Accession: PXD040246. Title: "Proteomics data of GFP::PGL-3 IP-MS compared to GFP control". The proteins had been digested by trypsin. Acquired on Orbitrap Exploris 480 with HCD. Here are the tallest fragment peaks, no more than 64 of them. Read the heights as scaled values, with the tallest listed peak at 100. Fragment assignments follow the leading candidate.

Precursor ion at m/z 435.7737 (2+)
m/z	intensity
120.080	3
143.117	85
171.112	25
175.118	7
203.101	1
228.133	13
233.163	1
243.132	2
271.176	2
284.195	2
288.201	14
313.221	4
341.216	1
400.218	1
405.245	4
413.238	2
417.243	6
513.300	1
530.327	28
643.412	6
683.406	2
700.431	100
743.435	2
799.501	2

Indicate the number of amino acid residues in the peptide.
It contains 8 residues.

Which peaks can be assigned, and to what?
175.118 y1
288.201 y2
417.243 y3
530.327 y4
643.412 y5
700.431 y6
799.501 y7
171.112 b2
228.133 b3
341.216 b4
271.176 y2-17
400.218 y3-17
513.300 y4-17
683.406 y6-17
143.117 a2
313.221 a4
243.132 internal-LE
284.195 internal-GIL
413.238 internal-GILE

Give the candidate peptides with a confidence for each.
AVGILEIR
Assignment confidence: 99%

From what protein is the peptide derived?
Protein simr-1 (simr-1, O01477), residues 216 to 223.

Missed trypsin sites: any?
No.